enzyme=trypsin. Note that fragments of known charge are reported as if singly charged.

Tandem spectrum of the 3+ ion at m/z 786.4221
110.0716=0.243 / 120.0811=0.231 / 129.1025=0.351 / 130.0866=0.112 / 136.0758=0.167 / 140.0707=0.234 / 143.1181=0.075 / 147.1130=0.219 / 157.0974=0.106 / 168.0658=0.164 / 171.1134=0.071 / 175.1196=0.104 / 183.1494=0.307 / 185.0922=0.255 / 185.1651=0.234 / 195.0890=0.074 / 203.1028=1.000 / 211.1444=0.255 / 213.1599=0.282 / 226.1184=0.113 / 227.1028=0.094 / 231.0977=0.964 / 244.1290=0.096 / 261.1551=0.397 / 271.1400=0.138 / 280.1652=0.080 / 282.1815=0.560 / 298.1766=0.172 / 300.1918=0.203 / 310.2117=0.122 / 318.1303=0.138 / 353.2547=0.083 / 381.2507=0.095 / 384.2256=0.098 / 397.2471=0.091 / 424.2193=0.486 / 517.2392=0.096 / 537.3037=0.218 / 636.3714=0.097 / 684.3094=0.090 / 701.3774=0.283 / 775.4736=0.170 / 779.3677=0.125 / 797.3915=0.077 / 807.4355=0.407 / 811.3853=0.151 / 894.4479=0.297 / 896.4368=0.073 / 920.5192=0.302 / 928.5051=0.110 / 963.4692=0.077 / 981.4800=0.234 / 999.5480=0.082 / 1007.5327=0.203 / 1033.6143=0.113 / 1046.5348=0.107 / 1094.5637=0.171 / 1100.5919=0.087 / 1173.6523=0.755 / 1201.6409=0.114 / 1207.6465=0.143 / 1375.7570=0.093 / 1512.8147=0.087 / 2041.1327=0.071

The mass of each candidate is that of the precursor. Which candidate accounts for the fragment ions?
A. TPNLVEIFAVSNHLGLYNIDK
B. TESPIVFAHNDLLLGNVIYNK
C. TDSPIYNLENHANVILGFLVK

Answer: B

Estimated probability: 99%
Fragment ions:
imm(H): 110.0716
imm(F): 120.0811
y1-H2O: 129.1025
y1-NH3: 130.0866
imm(Y): 136.0758
internal-LG-CO: 143.1181
y1: 147.1130
internal-SP-CO: 157.0974
internal-LG: 171.1134
internal-PI-CO: 183.1494
internal-SP: 185.0922
internal-IV-CO: 185.1651
a2: 203.1028
internal-PI: 211.1444
internal-IV: 213.1599
b2: 231.0977
y2-NH3: 244.1290
y2: 261.1551
internal-GNV: 271.1400
internal-SPI-H2O: 280.1652
internal-SPI: 298.1766
internal-PIV: 310.2117
b3: 318.1303
internal-LGNV: 384.2256
internal-SPIV: 397.2471
y3: 424.2193
y4: 537.3037
y5: 636.3714
y7: 807.4355
y8: 920.5192
y12: 1375.7570
y13: 1512.8147